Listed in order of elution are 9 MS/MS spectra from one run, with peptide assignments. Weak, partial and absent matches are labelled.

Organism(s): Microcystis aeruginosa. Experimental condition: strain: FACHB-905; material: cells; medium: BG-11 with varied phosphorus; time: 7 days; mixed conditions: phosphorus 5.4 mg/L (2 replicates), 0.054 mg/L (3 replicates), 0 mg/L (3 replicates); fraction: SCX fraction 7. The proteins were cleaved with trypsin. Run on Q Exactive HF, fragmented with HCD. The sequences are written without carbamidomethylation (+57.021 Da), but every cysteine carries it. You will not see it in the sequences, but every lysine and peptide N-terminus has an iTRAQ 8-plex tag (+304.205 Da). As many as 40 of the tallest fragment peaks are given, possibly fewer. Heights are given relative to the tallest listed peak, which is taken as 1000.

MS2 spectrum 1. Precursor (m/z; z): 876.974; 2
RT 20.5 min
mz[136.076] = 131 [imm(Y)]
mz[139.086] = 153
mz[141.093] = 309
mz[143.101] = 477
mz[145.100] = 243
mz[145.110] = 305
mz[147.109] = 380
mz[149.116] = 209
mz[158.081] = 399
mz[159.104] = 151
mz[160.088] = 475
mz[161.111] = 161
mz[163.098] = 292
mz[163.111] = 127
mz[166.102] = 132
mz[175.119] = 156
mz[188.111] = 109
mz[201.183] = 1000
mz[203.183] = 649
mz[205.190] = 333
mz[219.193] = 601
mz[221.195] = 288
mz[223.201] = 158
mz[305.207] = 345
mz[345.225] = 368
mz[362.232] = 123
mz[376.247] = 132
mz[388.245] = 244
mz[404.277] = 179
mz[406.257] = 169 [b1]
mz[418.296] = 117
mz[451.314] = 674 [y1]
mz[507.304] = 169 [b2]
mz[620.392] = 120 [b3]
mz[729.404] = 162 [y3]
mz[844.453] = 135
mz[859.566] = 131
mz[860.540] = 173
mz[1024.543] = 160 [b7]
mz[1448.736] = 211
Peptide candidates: {"TTLTSTDYDK": 0.70, "something else": 0.30}
Neutral mass: 1751.933 Da

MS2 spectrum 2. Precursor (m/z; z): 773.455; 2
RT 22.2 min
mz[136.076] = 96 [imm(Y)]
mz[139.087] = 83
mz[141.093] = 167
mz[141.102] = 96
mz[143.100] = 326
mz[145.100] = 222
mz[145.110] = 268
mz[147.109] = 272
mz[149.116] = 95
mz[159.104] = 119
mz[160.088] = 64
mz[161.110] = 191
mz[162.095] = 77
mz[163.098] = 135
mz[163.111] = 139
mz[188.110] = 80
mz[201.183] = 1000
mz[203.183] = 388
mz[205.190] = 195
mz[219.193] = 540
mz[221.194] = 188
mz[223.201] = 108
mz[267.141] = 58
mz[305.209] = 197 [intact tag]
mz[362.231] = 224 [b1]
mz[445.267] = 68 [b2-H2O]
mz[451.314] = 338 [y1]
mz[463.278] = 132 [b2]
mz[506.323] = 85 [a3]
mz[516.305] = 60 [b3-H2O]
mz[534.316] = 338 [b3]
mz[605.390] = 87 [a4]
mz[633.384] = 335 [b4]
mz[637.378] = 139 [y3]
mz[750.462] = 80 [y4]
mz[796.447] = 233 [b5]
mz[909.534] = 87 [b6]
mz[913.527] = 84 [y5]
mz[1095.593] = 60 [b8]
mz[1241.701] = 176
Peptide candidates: {"GTAVYLGEK": 0.98}
Neutral mass: 1544.895 Da

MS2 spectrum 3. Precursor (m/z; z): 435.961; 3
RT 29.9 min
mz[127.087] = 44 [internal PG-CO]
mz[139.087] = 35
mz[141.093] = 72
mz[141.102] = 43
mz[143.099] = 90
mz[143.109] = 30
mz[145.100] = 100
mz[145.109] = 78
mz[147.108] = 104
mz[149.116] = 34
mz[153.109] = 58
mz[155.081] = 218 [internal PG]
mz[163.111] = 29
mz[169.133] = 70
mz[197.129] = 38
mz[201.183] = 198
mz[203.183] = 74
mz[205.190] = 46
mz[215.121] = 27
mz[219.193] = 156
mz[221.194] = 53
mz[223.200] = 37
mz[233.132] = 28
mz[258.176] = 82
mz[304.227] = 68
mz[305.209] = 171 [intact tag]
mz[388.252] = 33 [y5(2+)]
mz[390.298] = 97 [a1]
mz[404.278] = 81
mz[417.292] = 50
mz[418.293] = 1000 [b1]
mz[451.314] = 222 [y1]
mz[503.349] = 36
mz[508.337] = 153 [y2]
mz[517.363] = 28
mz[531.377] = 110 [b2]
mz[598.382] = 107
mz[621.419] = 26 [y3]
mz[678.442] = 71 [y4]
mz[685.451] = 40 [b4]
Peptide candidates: {"LIPGLGK": 0.95}
Neutral mass: 1304.861 Da

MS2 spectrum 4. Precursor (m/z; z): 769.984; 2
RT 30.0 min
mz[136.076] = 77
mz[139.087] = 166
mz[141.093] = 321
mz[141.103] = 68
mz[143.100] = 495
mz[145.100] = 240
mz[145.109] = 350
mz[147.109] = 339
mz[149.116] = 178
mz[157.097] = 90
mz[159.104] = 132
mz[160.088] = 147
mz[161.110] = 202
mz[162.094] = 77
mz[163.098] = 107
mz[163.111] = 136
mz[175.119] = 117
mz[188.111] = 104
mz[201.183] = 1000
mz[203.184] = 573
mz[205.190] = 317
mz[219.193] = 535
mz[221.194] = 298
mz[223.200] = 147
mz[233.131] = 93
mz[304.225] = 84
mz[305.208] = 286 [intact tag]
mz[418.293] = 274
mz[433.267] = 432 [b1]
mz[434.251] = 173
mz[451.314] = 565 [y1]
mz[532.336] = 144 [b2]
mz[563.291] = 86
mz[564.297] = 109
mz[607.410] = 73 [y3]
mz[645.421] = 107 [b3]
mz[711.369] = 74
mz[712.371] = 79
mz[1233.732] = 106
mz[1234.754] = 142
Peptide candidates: {"QVLSSLGVK": 0.65, "something else": 0.35}
Neutral mass: 1537.953 Da

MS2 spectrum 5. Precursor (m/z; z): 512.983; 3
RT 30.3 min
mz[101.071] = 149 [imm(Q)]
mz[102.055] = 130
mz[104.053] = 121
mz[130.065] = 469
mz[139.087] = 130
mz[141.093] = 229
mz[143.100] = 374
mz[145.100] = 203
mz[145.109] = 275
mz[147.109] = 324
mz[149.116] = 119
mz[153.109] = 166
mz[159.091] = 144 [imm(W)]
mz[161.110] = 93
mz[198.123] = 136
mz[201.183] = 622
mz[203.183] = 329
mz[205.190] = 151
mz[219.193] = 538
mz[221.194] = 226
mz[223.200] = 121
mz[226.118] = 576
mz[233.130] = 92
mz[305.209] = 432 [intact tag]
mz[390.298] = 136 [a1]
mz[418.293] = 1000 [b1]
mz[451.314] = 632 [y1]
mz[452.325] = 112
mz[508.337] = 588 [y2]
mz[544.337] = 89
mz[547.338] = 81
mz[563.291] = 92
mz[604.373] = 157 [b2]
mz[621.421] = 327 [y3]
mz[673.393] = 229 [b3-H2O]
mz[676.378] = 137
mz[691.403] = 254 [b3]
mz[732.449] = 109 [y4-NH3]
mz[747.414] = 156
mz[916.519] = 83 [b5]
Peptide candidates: {"IWSPQLGK": 0.95}
Neutral mass: 1535.927 Da

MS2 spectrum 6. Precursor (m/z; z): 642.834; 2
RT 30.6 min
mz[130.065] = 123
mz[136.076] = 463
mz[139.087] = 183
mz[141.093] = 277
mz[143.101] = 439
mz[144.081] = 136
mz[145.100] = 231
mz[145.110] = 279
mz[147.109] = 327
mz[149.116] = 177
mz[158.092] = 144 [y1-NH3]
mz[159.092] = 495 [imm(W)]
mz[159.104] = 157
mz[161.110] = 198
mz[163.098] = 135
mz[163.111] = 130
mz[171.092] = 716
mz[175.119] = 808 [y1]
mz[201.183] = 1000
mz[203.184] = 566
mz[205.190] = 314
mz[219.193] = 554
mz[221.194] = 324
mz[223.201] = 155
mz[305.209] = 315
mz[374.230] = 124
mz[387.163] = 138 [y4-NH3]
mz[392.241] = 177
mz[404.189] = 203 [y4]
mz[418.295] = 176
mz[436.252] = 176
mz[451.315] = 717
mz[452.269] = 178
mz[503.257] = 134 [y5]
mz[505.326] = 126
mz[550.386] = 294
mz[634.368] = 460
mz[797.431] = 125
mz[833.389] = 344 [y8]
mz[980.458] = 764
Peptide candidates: {"FGSWVGGDR": 0.85, "something else": 0.15}
Neutral mass: 1283.653 Da

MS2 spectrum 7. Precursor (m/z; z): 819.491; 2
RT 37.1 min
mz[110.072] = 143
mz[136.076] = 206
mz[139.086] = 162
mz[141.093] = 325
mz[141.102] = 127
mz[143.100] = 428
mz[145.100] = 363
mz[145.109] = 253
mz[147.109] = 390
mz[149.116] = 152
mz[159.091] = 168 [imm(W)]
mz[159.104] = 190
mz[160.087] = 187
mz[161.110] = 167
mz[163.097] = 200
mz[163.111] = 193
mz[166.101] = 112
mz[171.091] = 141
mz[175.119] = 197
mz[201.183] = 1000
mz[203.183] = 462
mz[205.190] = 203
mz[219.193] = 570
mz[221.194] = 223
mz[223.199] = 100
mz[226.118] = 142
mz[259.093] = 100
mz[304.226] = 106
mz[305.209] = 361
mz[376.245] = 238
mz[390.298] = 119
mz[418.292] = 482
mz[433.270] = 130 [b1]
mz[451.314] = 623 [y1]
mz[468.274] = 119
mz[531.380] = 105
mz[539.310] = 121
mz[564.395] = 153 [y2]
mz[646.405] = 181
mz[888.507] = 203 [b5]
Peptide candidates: {"QQVIDWLK": 0.55, "something else": 0.45}
Neutral mass: 1636.967 Da

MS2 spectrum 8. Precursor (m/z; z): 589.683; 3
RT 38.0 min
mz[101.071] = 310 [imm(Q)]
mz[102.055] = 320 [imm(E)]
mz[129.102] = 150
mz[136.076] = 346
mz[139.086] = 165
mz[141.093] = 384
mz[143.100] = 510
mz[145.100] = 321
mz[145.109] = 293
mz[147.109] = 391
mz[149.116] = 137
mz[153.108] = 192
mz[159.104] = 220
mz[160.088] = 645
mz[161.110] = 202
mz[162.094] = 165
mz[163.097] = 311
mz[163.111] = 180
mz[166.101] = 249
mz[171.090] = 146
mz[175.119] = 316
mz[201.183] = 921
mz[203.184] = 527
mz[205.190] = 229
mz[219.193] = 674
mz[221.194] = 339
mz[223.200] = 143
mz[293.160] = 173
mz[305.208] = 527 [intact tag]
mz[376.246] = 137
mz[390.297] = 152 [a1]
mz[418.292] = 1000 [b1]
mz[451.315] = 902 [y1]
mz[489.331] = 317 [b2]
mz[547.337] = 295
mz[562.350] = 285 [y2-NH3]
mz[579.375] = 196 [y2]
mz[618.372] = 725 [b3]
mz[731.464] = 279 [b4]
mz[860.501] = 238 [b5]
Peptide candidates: {"IAELEQSLQK": 0.90}
Neutral mass: 1766.027 Da

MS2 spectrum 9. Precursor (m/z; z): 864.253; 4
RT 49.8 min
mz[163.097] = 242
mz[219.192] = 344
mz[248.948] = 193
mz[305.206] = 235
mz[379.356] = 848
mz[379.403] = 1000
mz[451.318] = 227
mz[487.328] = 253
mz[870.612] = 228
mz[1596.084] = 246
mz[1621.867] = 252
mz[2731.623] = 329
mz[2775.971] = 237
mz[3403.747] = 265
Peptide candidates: not identified
Neutral mass: 3452.983 Da